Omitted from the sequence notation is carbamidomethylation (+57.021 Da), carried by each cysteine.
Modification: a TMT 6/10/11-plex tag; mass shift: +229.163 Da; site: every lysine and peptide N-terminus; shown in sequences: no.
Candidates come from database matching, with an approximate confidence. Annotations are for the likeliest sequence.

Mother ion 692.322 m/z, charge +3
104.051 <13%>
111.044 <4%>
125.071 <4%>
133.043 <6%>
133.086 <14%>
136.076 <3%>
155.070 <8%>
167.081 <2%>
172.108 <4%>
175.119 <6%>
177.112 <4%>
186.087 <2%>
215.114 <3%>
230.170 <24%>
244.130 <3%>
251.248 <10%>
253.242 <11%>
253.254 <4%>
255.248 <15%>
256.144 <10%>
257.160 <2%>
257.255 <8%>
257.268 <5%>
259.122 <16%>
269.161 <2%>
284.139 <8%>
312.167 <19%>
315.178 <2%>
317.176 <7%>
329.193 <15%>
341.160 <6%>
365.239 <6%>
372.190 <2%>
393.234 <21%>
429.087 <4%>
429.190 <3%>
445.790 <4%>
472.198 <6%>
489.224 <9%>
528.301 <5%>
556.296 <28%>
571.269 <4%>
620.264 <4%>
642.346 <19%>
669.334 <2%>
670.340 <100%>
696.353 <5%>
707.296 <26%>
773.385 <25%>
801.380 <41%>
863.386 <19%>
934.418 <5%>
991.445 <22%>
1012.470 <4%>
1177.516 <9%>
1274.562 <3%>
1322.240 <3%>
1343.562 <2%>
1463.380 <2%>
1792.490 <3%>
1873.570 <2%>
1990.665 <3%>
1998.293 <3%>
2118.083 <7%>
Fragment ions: y1 +R (175.119), y3 +PG (329.193), y4 +C (489.224), y5 +M (620.264), y6 +S (707.296), y8 +GV (863.386), y9 +A (934.418), y10 +G (991.445), y11 +W (1177.516), b1 +Y (393.234), b2 +Y (556.296), b3 +N (670.340), b4 +M (801.380), y2-NH3 (215.114), y3-NH3 (312.167), y4-NH3 (472.198), a1 (365.239), a2 (528.301), a3 (642.346), a4 (773.385), internal GAG (186.087), internal GVS (244.130), internal PW-CO (256.144), internal PW (284.139), internal PWG (341.160), immonium M (104.051), immonium C(cam) (133.043), immonium Y (136.076), intact tag (230.170)
ID: YYNMPWGAGVSMCPGR 0.99
Elemental formula: C89[13C]4H136N23[15N]O24S3
Share of listed intensity explained: 72%
Bond coverage: 13 of 15
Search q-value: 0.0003
Source protein: Cytochrome P450 family 8 subfamily B member 1, tandem duplicate 2 (A0A3Q2ECB1)
Protein's organism: Cyprinodon variegatus

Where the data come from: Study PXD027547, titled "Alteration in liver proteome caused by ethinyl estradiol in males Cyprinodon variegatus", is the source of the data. The specimen is from Cyprinodon variegatus. Recorded for this sample: run type: fraction series; material: liver; sex: male; TMT mix: 5 ethinyl estradiol 100 ng/L pools and 5 solvent control (DMSO) pools; time: 7 days exposure. Digestion protease: trypsin. Measurements were performed with LTQ Orbitrap Elite as the instrument.